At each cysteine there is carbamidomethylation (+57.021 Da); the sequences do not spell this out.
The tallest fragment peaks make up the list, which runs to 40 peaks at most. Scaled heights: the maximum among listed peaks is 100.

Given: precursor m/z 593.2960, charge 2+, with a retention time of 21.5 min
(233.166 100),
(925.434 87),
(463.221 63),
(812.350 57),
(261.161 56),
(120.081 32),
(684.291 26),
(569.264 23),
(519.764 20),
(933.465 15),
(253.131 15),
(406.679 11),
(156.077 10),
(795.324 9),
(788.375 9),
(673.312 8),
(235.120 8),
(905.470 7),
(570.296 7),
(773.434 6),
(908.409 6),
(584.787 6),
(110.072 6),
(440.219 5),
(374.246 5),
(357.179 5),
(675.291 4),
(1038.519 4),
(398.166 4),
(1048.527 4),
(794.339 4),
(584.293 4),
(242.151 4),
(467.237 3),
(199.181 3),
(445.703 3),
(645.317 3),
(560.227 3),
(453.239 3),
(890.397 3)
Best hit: FIIQDRCPH (prob. 99%)
Mods: only the fixed ones; Theoretical neutral mass: 1184.5761 Da; Error: +1.2 ppm; Explained intensity: 92%; Protein's organism: Homo sapiens; Neutral mass: 1184.577 Da; Specificity: one end was not made by the enzyme; Residues the ladder does not order: none
Peak annotations: 110.072 = H immonium | 120.081 = F immonium | 156.077 = y1 | 233.166 = a2 | 235.120 = y2-H2O | 242.151 = internal IQ | 253.131 = y2 | 261.161 = b2 | 357.179 = internal IQD | 374.246 = b3 | 398.166 = y6-NH3++ | 406.679 = y6++ | 463.221 = y7++ | 467.237 = b7++ | 519.764 = y8++ | 560.227 = internal QDRC | 569.264 = y4 | 584.293 = precursor-H2O++ | 584.787 = precursor-NH3++ | 684.291 = y5 | 773.434 = b6 | 794.339 = y6-H2O | 795.324 = y6-NH3 | 812.350 = y6 | 905.470 = a7 | 908.409 = y7-NH3 | 925.434 = y7 | 933.465 = b7 | 1038.519 = y8

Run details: Derived from Homo sapiens. Recorded for this sample: method: Orbitrap Fusion Lumos, chymotrypsin digest, EThcD. The digesting enzyme was chymotrypsin. MS2 fragmentation method: HCD.